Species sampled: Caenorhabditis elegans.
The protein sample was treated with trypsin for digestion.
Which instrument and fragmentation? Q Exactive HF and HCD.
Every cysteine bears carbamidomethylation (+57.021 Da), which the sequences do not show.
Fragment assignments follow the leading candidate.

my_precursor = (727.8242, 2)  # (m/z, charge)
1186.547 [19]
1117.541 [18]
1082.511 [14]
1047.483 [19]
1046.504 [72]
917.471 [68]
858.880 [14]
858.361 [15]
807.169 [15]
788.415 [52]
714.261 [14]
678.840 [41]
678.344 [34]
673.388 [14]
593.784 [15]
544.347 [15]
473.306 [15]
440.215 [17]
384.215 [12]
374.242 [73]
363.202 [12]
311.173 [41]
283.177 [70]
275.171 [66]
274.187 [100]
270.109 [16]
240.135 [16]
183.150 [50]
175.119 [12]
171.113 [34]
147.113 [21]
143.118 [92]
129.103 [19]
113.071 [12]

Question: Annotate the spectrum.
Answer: 143.118 -> a2 | 374.242 -> y4 | 1046.504 -> y10 | 917.471 -> y9 | 275.171 -> y3 | 788.415 -> y8 | 311.173 -> b4-98 | 678.840 -> p-98(2+) | 171.113 -> b2 | 147.113 -> y1 | 1186.547 -> y12-98 | 129.103 -> y1-18 | 1117.541 -> y11 | 440.215 -> b5-98 | 240.135 -> b3-98 | 544.347 -> y6 | 593.784 -> y12-98(2+) | 473.306 -> y5 | 673.388 -> y7 | 1082.511 -> b11-98

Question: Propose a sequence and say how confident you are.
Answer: AVS[Phospho]AEEDEAVVGAK (prob. 0.99)